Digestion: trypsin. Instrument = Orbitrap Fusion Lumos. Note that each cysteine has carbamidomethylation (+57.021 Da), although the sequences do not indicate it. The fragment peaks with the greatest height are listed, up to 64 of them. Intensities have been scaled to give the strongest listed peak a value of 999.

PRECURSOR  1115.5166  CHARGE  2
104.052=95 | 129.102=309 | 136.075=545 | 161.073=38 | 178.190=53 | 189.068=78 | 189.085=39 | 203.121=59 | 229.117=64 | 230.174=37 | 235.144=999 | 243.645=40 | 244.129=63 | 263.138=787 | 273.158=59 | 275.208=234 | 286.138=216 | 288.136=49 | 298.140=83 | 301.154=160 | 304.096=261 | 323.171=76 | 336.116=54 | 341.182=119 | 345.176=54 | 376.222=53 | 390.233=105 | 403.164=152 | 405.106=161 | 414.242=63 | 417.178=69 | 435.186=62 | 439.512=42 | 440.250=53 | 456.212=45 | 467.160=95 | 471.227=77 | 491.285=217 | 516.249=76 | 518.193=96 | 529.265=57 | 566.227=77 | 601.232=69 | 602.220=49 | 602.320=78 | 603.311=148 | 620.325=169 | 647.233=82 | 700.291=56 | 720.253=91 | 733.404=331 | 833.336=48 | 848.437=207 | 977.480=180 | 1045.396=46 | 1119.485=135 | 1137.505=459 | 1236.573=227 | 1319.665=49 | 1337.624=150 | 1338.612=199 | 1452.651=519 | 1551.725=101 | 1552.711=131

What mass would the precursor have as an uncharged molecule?
From (m/z − 1.00728) × 2 we get 2229.019 Da.

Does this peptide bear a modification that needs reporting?
The answer is no.

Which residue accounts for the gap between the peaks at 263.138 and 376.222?
The residue mass of leucine or isoleucine (L/I) is 113.084, which matches the gap of 113.084.

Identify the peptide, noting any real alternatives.
YVLDGMVDTVCEDLETDKK
Probability: 99%

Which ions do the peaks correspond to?
104.052 immonium M; 129.102 y1-H2O; 136.075 immonium Y; 161.073 internal-GM-CO; 189.068 internal-GM; 229.117 internal-LD; 235.144 a2; 244.129 internal-DK; 263.138 b2; 275.208 y2; 286.138 internal-LDG; 288.136 internal-GMV; 304.096 internal-DGM; 345.176 internal-TDK; 376.222 b3; 390.233 y3; 403.164 internal-DGMV; 405.106 internal-CED; 417.178 internal-LDGM; 491.285 y4; 518.193 internal-CEDL; 602.320 y5-H2O; 620.325 y5; 733.404 y6; 848.437 y7; 977.480 y8; 1119.485 y9-H2O; 1137.505 y9; 1236.573 y10; 1337.624 y11; 1452.651 y12; 1551.725 y13